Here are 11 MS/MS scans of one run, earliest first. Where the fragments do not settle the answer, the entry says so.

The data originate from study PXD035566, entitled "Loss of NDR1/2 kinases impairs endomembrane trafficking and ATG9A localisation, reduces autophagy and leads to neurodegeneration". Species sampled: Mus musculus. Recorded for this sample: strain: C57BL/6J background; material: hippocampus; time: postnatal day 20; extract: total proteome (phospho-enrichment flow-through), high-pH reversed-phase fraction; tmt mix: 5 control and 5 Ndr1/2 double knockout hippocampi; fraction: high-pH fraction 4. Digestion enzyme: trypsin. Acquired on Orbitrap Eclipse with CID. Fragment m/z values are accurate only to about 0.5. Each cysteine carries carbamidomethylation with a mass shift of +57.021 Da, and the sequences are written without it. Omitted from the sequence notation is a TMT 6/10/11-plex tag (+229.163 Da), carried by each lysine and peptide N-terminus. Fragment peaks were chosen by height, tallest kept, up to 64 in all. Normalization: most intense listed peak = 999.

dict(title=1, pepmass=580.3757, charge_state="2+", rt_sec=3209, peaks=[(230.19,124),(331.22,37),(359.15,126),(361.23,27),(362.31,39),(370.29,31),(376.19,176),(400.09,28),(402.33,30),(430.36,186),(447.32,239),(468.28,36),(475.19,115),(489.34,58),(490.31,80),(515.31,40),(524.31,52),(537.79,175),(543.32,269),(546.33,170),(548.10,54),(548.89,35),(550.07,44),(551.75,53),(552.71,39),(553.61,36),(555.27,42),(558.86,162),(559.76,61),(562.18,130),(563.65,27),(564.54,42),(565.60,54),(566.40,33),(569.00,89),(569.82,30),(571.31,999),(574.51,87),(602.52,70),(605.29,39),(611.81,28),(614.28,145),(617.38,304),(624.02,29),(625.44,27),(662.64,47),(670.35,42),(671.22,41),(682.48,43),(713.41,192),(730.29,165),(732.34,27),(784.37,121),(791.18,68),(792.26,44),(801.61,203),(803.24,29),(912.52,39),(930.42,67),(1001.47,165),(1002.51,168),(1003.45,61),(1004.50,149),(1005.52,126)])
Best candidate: EAIAVAK
ID confidence: confident
Explained intensity: 49%; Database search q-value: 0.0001; Taxon: Mus musculus
Marked peaks: a1 331.22 | b1 359.15 | y1 376.19 | b2 430.36 | y2 447.32 | a3 515.31 | b3 543.32 | y3 546.33 | precursor-H2O^2 571.31 | b4 614.28 | y4 617.38 | b5 713.41 | b6 784.37 | y6 801.61

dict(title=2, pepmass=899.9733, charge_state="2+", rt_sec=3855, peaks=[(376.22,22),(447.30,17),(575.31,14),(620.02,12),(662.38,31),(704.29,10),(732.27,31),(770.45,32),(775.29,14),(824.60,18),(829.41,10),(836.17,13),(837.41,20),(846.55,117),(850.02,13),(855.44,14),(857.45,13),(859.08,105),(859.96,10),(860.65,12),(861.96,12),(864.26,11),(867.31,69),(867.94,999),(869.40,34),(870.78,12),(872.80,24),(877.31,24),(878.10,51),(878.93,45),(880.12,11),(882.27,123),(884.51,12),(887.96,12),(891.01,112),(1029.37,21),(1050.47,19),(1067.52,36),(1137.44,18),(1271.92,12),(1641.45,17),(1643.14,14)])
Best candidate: ENM[+15.9949]EQFISQAK
ID confidence: probable
Explained intensity: 11%; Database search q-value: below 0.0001; Taxon: Mus musculus
Marked peaks: y1 376.22 | y3 575.31 | y4 662.38 | b4-NH3 732.27 | b5 877.31 | precursor-H2O^2 891.01 | b7 1137.44

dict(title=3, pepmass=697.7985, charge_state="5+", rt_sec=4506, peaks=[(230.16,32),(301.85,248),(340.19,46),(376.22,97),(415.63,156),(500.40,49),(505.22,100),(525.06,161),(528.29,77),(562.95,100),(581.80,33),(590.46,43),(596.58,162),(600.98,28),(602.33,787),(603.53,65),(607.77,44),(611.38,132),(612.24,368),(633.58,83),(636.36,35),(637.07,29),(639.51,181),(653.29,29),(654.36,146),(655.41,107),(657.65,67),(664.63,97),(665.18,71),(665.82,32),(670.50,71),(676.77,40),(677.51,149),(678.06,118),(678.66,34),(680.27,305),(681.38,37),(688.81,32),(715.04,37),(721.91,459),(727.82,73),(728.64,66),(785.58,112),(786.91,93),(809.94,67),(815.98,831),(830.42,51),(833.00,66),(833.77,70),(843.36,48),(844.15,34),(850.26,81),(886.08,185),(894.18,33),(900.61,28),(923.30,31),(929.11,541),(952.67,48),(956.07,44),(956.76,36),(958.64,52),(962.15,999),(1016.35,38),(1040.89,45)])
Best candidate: KQDNRETIELTEDGKPLEVPEK
ID confidence: confident
Explained intensity: 57%; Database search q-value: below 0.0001; Taxon: Mus musculus
Marked peaks: y3^2 301.85 | y1 376.22 | b3^2 or y5^2 415.63 | y2 505.22 | b11^3 596.58 | y3 602.33 | y3 13C 603.53 | b12^3 639.51 | b13^3 678.06 | y10^2 785.58 | b9^2 786.91 | b15^3 815.98 | y11^2 850.26 | y19^3 or b17^3 886.08 | b11^2 894.18 | y12^2 900.61 | b18^3 929.11 | b12^2 958.64 | b19^3 962.15

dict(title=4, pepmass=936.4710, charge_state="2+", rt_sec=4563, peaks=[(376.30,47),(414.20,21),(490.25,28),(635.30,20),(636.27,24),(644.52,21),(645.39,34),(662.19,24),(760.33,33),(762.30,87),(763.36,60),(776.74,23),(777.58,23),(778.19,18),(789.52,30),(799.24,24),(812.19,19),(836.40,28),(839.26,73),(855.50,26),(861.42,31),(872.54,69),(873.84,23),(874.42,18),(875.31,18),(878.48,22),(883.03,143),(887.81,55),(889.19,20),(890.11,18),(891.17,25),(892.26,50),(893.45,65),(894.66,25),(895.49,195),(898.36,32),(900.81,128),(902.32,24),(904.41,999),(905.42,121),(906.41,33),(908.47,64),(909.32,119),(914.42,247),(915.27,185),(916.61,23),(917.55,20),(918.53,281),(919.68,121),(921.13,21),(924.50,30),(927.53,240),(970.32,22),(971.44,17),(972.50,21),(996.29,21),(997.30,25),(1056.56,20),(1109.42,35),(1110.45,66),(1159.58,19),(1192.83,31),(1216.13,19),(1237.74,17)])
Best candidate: ALYSTAM[+15.9949]ESIQGEAR
ID confidence: likely
Marked peaks: y7 760.33 | b6 836.40 | precursor-H2O^2 927.53

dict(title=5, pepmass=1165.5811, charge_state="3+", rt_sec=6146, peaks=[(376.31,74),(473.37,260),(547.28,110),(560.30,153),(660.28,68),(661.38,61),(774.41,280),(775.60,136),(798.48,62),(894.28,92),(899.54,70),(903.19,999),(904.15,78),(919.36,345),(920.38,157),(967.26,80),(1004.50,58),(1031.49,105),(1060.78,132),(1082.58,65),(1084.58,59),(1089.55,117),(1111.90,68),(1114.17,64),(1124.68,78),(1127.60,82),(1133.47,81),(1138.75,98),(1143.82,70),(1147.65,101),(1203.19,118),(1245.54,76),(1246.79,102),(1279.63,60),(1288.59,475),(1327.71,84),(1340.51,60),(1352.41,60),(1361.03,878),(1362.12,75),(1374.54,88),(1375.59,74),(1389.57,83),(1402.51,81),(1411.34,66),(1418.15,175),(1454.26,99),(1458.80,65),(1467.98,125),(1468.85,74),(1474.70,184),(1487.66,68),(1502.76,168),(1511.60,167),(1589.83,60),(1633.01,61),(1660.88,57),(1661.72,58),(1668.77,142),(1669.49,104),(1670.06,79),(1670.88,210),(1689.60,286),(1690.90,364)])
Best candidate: DANQNFGSNYNSGQTLNLSLDLTHNNGK
ID confidence: probable
Also possible: STELGSDYYELSDSRGSAQESLDTISPK as its M+1 isotope (unlikely)
Explained intensity: 20%; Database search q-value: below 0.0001; Taxon: Mus musculus
Marked peaks, assuming the first: y1 376.31 | y3 547.28 | y5 798.48 | y6 899.54 | b6 919.36 | b6 13C 920.38 | b18^2 1084.58 | y8 1127.60 | y22-H2O^2 1279.63 | y22^2 1288.59 | y10 1327.71 | b10 1340.51 | b24^2 1418.15

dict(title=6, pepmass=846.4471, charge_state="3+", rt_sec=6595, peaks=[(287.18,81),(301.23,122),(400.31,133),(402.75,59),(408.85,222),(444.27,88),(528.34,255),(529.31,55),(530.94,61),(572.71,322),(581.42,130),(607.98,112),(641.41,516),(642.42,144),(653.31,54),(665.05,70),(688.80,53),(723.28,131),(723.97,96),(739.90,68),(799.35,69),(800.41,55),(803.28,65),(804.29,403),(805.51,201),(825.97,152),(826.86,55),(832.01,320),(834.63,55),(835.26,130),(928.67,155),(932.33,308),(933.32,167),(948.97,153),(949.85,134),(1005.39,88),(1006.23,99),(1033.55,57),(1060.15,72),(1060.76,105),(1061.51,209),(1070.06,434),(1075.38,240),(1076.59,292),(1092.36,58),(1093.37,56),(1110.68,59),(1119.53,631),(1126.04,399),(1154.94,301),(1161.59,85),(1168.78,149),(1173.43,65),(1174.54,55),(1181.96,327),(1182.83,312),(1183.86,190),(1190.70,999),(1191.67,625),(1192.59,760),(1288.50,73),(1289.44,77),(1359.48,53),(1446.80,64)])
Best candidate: AVQLYQQTANVFENEERLR
ID confidence: confident
Explained intensity: 43%; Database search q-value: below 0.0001; Taxon: Mus musculus
Marked peaks: y4^2 287.18 | b1 301.23 | b2 400.31 | y6^2 408.85 | y3 444.27 | b3 528.34 | b3 13C 529.31 | b8^2 581.42 | b9-H2O^2 607.98 | b4 641.41 | b4 13C 642.42 | y10^2 653.31 | y11^2 688.80 | b11^2 723.28 | y6-NH3 799.35 | y13^2 803.28 | b5 804.29 | b6 932.33 | b6 13C 933.32 | y15^2 948.97 | y16^2 1005.39 | b7 or y17-H2O^2 1060.76 | y8-NH3 1075.38 | y8 1092.36 | y18^2 1119.53 | b17^2 1126.04 | b8 1161.59 | b18^2 1181.96

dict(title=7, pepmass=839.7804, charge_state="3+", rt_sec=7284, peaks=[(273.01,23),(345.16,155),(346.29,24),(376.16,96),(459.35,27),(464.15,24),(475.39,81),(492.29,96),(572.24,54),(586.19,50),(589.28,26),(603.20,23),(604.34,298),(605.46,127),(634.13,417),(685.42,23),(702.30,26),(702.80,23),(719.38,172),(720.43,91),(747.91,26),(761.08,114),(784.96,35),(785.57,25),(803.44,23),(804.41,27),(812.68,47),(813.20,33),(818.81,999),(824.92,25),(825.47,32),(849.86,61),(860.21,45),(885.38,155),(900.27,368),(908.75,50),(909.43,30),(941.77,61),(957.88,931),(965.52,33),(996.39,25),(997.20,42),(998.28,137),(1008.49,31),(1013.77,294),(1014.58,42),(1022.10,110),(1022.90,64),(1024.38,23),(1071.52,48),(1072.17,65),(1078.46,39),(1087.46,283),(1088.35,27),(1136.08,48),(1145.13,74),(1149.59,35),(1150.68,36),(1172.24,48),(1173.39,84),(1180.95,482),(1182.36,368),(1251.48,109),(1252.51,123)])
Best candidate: DFPLTGYVELRYDDEVK
ID confidence: confident
Explained intensity: 51%; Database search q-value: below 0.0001; Taxon: Mus musculus
Marked peaks: b1 345.16 | y1 376.16 | a2 464.15 | y2 475.39 | b2 492.29 | b3 589.28 | y3 604.34 | y3 13C 605.46 | y8^2 634.13 | y4 719.38 | y4 13C 720.43 | y10^2 747.91 | b11^2 761.08 | b5 803.44 | b13^2 900.27 | b14^2 957.88 | y15^2 1013.77 | b15^2 1022.10 | b16^2 1071.52 | y16^2 1087.46 | b9 1251.48

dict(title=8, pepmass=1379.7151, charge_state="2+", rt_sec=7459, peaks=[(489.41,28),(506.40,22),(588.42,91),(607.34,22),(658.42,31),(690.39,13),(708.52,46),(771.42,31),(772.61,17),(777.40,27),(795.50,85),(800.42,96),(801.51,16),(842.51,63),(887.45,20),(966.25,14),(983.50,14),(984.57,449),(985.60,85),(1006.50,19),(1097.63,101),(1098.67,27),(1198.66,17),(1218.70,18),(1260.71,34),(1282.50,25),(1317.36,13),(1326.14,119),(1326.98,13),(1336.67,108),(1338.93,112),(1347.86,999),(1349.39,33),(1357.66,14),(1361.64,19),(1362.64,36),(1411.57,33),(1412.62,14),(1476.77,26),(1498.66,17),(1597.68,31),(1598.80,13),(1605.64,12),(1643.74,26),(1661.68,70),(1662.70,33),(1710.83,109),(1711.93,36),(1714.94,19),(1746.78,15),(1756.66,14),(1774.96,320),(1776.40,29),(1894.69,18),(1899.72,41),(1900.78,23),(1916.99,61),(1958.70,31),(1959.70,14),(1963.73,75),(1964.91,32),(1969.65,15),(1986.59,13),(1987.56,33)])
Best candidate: LYTTSPNM[+15.9949]EESYLPSPDVLK
ID confidence: confident
Explained intensity: 68%; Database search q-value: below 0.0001; Taxon: Mus musculus
Marked peaks: y2 489.41 | b2 506.40 | y3 588.42 | b3 607.34 | b4 708.52 | b5-H2O 777.40 | b5 795.50 | y5 800.42 | y5 13C 801.51 | y6 887.45 | y7 984.57 | y7 13C 985.60 | y8 1097.63 | y8 13C 1098.67 | y9 1260.71 | b9 1282.50 | y10 1347.86 | b10 1411.57 | b10 13C 1412.62 | y11 1476.77 | b11 1498.66 | b12-H2O 1643.74 | b12 1661.68 | b12 13C 1662.70 | b13 1774.96 | b15 1958.70 | b15 13C 1959.70

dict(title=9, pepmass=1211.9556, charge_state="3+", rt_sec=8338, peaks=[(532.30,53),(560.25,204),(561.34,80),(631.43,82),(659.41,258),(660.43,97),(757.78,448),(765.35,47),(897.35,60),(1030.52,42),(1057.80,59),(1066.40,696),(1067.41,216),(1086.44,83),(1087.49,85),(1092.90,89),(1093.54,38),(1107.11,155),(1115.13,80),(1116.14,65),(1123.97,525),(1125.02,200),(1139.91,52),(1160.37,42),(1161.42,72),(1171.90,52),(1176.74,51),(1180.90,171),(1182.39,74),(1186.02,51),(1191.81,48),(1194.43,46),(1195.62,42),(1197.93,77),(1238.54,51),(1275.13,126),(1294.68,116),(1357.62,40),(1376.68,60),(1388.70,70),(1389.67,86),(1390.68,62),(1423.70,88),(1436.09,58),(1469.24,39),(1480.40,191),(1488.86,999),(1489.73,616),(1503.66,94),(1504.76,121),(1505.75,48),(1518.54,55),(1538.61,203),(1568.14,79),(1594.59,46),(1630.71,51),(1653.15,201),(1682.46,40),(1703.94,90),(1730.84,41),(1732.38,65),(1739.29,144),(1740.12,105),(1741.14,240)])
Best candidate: TTQVPQYILDDFIQNDRAAECNIVVTQPR
ID confidence: probable
Explained intensity: 35%; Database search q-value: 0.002; Taxon: Mus musculus
Marked peaks: a3 532.30 | b3 560.25 | b3 13C 561.34 | a4 631.43 | b4 659.41 | b4 13C 660.43 | y13^2 757.78 | b7-NH3 1030.52 | y18^2 1066.40 | y9 1086.44 | y19^2 1123.97 | y20^2 1180.90 | b20^2 1275.13 | y12 1357.62 | b10 1388.70 | b11 1503.66

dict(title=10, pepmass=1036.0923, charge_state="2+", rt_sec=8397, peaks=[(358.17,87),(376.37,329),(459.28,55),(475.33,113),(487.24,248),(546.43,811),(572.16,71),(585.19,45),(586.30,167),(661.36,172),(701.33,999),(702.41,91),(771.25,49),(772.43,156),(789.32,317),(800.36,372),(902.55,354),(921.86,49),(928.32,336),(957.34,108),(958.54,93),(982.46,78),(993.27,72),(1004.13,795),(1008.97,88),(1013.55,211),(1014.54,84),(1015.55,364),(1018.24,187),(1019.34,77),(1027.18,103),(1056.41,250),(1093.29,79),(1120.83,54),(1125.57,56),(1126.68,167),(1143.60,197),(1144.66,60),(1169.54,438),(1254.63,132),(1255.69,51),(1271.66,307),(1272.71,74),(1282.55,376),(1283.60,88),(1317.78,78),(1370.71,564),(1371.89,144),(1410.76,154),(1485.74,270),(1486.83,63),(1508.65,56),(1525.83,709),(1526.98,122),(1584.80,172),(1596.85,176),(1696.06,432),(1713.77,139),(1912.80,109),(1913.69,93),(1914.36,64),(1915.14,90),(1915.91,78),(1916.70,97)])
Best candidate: QEVDVQQLIQDAVK
ID confidence: confident
Explained intensity: 76%; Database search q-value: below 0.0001; Taxon: Mus musculus
Marked peaks: b1 358.17 | y1 376.37 | a2 459.28 | y2 475.33 | b2 487.24 | y3 546.43 | y8^2 572.16 | b3 586.30 | y4 661.36 | b4 701.33 | b4 13C 702.41 | y5-H2O 771.25 | a5 or y5-NH3 772.43 | y5 789.32 | b5 800.36 | y6 902.55 | b6 928.32 | y7 1015.55 | precursor-H2O^2 1027.18 | b7 1056.41 | y8-H2O 1125.57 | y8-NH3 1126.68 | y8 1143.60 | y8 13C 1144.66 | b8 1169.54 | y9-NH3 or a9 1254.63 | y9 1271.66 | y9 13C 1272.71 | b9 1282.55 | b9 13C 1283.60 | y10 1370.71 | y10 13C 1371.89 | b10 1410.76 | y11 1485.74 | y11 13C 1486.83 | b11-NH3 1508.65 | b11 1525.83 | b11 13C 1526.98 | y12 1584.80 | b12 1596.85 | y13 1713.77

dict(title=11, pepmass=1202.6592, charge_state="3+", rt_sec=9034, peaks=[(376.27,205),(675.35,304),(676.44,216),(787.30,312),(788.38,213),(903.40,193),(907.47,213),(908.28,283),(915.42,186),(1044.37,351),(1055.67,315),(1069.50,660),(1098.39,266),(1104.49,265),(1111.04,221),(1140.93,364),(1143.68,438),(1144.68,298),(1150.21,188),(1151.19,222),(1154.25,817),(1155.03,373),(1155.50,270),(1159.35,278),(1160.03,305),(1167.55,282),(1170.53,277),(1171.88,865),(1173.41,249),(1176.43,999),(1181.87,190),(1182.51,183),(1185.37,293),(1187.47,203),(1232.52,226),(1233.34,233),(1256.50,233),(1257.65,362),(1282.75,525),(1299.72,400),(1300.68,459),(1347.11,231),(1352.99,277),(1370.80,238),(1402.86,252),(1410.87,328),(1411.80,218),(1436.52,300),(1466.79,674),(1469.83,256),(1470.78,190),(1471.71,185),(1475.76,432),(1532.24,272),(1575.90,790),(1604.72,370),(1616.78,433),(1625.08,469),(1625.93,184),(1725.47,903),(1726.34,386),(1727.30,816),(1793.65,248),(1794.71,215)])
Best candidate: EVSLEQEVLLQCRPPEGIPVAEVEWLK
ID confidence: probable
Explained intensity: 24%; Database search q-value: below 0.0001; Taxon: Mus musculus
Marked peaks: y1 376.27 | y3 675.35 | b5 787.30 | y5 903.40 | b13^2 907.47 | b6 915.42 | b7 1044.37 | b16^2 1069.50 | b8 1143.68 | b8 13C 1144.68 | b18^2 1154.25 | y19^2 1232.52 | b9 1256.50 | y9 1299.72 | y11 1469.83 | y11 13C 1470.78